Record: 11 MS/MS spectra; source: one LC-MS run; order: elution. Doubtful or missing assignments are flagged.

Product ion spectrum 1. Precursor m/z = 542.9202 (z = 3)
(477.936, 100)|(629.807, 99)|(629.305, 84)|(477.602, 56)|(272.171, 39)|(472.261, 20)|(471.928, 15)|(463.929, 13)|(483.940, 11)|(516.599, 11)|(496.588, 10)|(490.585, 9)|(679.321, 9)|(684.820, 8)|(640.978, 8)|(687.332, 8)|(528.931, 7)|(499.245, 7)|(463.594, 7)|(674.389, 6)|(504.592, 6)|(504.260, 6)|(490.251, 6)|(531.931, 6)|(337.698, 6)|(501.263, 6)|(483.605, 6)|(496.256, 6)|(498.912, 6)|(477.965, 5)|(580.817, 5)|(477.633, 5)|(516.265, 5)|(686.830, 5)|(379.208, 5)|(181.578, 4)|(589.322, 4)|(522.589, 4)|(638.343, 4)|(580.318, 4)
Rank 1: (tmtpro)-SRGS(ph)PRYS(ph)PR, tentative, 60%; else (tmtpro)-S(ph)RGSPRYS(ph)PR, speculative, 30%
Protein: Serine/arginine-rich splicing factor 1 (Srsf1, Q6PDM2)
Assignments for the leading candidate: 629.807 b8-H3PO4++ iso1, 629.305 b8-H3PO4++, 272.171 y2, 674.389 b4-H3PO4, 504.260 y4-H3PO4, 337.698 b4-H3PO4++, 379.208 y6-H3PO4++

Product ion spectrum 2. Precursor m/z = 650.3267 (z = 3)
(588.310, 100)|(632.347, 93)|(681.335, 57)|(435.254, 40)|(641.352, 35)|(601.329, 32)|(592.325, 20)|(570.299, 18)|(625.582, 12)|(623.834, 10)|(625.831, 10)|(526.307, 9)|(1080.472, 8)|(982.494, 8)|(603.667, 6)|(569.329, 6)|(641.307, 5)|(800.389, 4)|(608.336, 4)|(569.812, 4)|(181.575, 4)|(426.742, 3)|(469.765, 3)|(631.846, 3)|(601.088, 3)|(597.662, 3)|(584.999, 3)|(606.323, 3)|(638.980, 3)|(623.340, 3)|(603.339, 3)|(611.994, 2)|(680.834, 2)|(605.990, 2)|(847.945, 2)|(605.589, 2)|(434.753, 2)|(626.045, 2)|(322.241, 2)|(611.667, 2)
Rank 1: (tmtpro)-RRHDS(ph)LPDPGTASR, good, 90%
Modified residues: a TMTpro tag on the N-terminus and phosphorylation on S5; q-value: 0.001; Residues whose order the peaks leave open: R1-D4, S5-L6, P7-D8, P9-R14
Assignments: 588.310 y6, 632.347 b8-H3PO4++, 681.335 b8++, 435.254 b4++, 570.299 y6-H2O, 526.307 b6-H3PO4++, 1080.472 y10, 982.494 y10-H3PO4, 800.389 y8, 426.742 b4-NH3++, 469.765 b5-H3PO4++

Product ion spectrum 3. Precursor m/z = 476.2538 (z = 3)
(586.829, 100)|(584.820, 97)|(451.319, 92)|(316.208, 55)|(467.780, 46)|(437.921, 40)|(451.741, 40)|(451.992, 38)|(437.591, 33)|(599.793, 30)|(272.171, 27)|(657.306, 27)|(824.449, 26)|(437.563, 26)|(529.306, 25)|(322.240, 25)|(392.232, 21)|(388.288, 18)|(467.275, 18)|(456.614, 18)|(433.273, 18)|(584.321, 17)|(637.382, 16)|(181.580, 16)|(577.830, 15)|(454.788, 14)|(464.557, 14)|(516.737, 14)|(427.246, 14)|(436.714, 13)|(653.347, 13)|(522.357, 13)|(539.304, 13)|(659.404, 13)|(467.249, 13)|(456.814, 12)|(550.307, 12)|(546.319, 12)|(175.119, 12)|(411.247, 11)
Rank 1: (tmtpro)-TAS(ph)LNQRPR, tentative, 50%; else (tmtpro)-T(ph)ASLNQRPR, tentative, 50%
Assignments for the leading candidate: 272.171 y2, 529.306 b7-H3PO4++, 392.232 y6++, 577.830 b8-H3PO4++, 653.347 y5-NH3, 539.304 y4-NH3, 659.404 b4-H3PO4, 546.319 b3-H3PO4, 175.119 y1, 411.247 y3-NH3

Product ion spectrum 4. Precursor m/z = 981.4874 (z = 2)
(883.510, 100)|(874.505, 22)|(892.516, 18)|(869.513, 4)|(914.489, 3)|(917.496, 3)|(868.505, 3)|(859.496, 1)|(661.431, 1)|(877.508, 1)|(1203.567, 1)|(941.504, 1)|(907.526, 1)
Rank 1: (tmtpro)-RSIS(ph)ESSRS(ph)GK(tmtpro), speculative, 15%; else (tmtpro)-RSIS(ph)ESS(ph)RSGK(tmtpro), speculative, 10%; else (tmtpro)-RSIS(ph)ES(ph)SRSGK(tmtpro), speculative, 10%; else (tmtpro)-RSISES(ph)S(ph)RSGK(tmtpro), speculative, 10%
Assignments for the leading candidate: 859.496 b5-H3PO4, 661.431 b3, 1203.567 y8-H3PO4, 907.526 y6-H3PO4

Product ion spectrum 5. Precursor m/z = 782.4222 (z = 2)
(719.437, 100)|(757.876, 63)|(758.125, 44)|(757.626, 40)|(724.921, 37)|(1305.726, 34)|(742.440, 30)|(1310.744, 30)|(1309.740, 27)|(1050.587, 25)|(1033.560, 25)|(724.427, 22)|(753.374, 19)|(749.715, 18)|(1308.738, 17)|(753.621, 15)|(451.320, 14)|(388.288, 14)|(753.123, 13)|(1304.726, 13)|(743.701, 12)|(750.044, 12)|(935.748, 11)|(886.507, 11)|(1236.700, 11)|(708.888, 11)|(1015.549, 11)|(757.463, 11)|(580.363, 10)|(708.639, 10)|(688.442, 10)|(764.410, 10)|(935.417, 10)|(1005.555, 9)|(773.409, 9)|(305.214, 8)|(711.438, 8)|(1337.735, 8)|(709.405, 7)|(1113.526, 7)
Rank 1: (tmtpro)-RVQS(ph)EEK(tmtpro), good, 90%
Modified residues: a TMTpro tag on the N-terminus, phosphorylation on S4 and a TMTpro tag on K7; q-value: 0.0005; Protein: Microtubule-associated serine/threonine-protein kinase 4 (Mast4, Q811L6); Residues whose order the peaks leave open: R1-Q3
Assignments: 451.320 y1, 886.507 b5-H3PO4, 1015.549 b6-H3PO4, 757.463 b4-H3PO4, 580.363 y2, 688.442 b3, 1005.555 y6-H3PO4, 305.214 tag ion, 709.405 y3, 1113.526 b6

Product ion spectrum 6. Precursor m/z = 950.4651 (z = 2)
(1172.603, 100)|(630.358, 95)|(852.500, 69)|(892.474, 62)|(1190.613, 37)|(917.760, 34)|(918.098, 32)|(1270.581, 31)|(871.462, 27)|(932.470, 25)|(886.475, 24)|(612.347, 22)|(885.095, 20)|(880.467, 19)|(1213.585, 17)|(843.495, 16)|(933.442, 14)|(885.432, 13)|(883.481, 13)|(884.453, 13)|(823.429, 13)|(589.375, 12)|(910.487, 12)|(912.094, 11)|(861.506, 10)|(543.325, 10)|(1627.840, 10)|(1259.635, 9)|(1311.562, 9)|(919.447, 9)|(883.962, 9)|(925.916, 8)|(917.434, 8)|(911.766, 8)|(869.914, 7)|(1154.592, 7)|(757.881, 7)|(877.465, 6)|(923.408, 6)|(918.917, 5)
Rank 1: (tmtpro)-QRPQS(ph)SSDSPSALR, fair, 75%; else (tmtpro)-QRPQSS(ph)SDSPSALR, speculative, 5%
Protein: Isoform 2 of Serine/threonine-protein kinase pim-1 (Pim1, P06803-2)
Assignments for the leading candidate: 1172.603 b8-H3PO4, 630.358 y6, 1270.581 b8, 612.347 y6-H2O, 1213.585 y12-H3PO4, 589.375 b2, 543.325 y5, 1627.840 b13-H3PO4, 1259.635 b9-H3PO4, 1311.562 y12, 919.447 y9, 757.881 b12-H3PO4++

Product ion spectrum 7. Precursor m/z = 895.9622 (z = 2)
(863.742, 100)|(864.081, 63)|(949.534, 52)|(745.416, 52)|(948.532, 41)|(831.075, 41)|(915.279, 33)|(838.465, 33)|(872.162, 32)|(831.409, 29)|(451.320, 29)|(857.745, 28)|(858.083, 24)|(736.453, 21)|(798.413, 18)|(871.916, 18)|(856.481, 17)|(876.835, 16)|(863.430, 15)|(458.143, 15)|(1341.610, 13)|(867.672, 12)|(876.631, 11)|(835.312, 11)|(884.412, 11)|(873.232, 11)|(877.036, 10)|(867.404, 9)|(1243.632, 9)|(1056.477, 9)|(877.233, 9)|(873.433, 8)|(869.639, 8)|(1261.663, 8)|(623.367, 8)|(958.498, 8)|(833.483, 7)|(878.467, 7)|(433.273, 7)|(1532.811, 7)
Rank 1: (tmtpro)-QTQT(ph)PDLGDK(tmtpro), good, 85%; else (tmtpro)-QT(ph)QTPDLGDK(tmtpro), speculative, 15%
Modified residues: a TMTpro tag on the N-terminus, phosphorylation on T4 and a TMTpro tag on K10; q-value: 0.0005; Protein: Ras-related protein Rab-44 (Rab44, Q8CB87); Residues whose order the peaks leave open: T2-T4, P5-D6, G8-D9
Assignments for the leading candidate: 745.416 b4-H3PO4, 948.532 y6, 451.320 y1, 736.453 y4, 623.367 y3, 433.273 b1

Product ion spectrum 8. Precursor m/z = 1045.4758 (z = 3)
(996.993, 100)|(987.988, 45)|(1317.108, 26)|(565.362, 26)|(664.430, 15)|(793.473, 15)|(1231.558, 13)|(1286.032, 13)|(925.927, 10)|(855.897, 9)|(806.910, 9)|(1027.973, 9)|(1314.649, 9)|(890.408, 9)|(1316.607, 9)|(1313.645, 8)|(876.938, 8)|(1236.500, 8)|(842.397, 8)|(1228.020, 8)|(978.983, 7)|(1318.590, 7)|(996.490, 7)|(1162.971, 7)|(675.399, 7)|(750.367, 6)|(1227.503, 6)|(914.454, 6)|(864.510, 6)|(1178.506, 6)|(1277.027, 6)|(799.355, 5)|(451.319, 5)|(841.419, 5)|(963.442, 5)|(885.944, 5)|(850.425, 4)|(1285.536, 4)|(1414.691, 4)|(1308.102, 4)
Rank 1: (ac)-TSASNPPAFRLETSDGDEEGS(ph)AEVNK(tmtpro), tentative, 50%; else (ac)-TSASNPPAFRLETS(ph)DGDEEGSAEVNK(tmtpro), speculative, 35%
Protein: Transient receptor potential cation channel subfamily V member 2 (Trpv2, Q9WTR1)
Assignments for the leading candidate: 1317.108 y21++ iso1, 565.362 y2, 664.430 y3, 793.473 y4, 1286.032 b24++ iso1, 1314.649 b12 iso1, 1316.607 y21++, 1313.645 b12, 1162.971 b22-NH3++, 864.510 y5, 1277.027 b24-NH3++, 451.319 y1, 1285.536 b24++, 1414.691 b13, 1308.102 y21-NH3++

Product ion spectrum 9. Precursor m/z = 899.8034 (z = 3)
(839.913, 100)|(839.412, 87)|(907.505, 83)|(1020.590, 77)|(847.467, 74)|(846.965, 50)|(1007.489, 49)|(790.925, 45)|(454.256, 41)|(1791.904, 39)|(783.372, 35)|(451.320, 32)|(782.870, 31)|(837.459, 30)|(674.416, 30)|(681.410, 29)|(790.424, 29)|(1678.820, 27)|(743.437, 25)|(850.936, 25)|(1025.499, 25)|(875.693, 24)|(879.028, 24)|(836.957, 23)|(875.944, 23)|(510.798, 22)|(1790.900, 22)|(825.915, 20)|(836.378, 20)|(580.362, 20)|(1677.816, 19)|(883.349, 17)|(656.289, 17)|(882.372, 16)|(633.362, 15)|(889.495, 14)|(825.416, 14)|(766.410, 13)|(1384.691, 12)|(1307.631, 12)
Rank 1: (tmtpro)-QQLS(ph)PSPGQEAGILPETEK(tmtpro), firm, 98%
Modified residues: a TMTpro tag on the N-terminus, phosphorylation on S4 and a TMTpro tag on K19; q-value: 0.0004; Protein: Cytoplasmic polyadenylation element-binding protein 4 (Cpeb4, Q7TN98); Residues whose order the peaks leave open: Q1-L3, S4-S6, P7-Q9, E10-I13, P15-E16
Assignments: 907.505 y5, 1020.590 y6, 1007.489 b6-H2O, 454.256 y5++, 1791.904 b14 iso1, 451.320 y1, 837.459 y13++ iso1, 674.416 b3, 681.410 y3, 1678.820 b13 iso1, 743.437 b4-H3PO4, 1025.499 b6, 836.957 y13++, 510.798 y6++, 1790.900 b14, 580.362 y2, 1677.816 b13, 889.495 y5-H2O, 1307.631 b9

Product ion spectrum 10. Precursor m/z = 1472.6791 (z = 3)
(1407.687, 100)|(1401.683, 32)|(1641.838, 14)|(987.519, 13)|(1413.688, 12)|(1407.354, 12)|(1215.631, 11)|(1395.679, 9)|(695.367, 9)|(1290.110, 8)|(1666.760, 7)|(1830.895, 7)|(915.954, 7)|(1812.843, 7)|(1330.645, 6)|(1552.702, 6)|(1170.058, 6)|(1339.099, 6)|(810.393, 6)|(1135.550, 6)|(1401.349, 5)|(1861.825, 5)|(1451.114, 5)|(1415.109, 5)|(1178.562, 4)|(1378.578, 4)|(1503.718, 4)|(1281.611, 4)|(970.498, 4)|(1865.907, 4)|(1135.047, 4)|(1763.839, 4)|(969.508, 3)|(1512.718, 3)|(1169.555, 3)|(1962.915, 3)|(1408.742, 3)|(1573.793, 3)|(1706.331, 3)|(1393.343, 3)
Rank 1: (tmtpro)-FQDDRVTNGVHQEPNTGSS(ph)PGS(ph)PTLDIDQSIEQLNR, tentative, 45%; else (tmtpro)-FQDDRVTNGVHQEPNTGS(ph)SPGS(ph)PTLDIDQSIEQLNR, speculative, 25%; else (tmtpro)-FQDDRVTNGVHQEPNT(ph)GSSPGS(ph)PTLDIDQSIEQLNR, speculative, 15%
Protein: Tensin-3 (Tns3, Q5SSZ5)
Assignments for the leading candidate: 1641.838 y14, 987.519 y8, 1215.631 y10, 695.367 b3, 1830.895 b13, 915.954 b13++, 1330.645 y11, 1339.099 b22-H3PO4++, 810.393 b4, 1135.550 b18-H2O++ iso1, 1178.562 b19-H3PO4++, 970.498 y8-NH3, 1135.047 b18-H2O++, 969.508 y8-H2O, 1962.915 y17, 1573.793 b11

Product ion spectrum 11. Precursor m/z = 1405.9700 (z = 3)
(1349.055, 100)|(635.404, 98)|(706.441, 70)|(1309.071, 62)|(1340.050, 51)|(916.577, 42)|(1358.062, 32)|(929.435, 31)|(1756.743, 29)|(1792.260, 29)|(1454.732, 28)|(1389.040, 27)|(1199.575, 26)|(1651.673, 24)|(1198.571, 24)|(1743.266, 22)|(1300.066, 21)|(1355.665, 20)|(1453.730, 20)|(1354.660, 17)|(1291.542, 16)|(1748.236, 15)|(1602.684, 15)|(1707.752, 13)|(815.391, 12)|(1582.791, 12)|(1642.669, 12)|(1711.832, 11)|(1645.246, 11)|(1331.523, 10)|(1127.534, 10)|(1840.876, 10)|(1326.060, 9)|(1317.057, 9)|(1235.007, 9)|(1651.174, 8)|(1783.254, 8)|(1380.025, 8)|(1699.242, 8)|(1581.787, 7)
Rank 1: (tmtpro)-YM(ox)AENPTAGVVQEEEEDNLEYDS(ph)DGNPIAPSK(tmtpro), fair, 80%; else (tmtpro)-YM(ox)AENPTAGVVQEEEEDNLEY(ph)DSDGNPIAPSK(tmtpro), speculative, 10%
Protein: ATP-dependent RNA helicase DDX42 (Ddx42, Q810A7)
Assignments for the leading candidate: 635.404 y3, 706.441 y4, 916.577 y6, 929.435 b5, 1454.732 b11 iso1, 1199.575 b8 iso1, 1198.571 b8, 1355.665 b10 iso1, 1453.730 b11, 1354.660 b10, 815.391 b4, 1582.791 b12 iso1, 1127.534 b7, 1581.787 b12

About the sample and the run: The origin of the sample is Mus musculus. Sample details: material: bone marrow-derived macrophages. Proteins were cut into peptides with trypsin. Peptides were fragmented with CID and the spectra were recorded on Orbitrap Eclipse.